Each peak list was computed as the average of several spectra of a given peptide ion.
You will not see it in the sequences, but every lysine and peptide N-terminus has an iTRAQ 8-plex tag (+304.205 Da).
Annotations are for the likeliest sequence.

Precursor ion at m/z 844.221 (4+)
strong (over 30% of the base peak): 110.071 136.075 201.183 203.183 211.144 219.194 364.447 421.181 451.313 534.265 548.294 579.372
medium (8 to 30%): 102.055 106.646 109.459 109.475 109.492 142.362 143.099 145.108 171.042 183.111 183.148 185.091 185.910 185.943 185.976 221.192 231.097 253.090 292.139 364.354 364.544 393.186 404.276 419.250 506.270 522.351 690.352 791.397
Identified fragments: 451.313 = y1 +K; 522.351 = y2 +A; 579.372 = y3 +G; 419.250 = b1 +N; 548.294 = b2 +E; 791.397 = b4 +WG; 292.139 = internal PGH; 421.181 = internal PGHE; 534.265 = internal PGHEI; 102.055 = imm E; 110.071 = imm H; 136.075 = imm Y
Candidates, best first:
- NEWGLTTYPLVPGHEIVGVVTEVGAK - low, 60%

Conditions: Species of origin: Arabidopsis thaliana. Fragmentation method: HCD.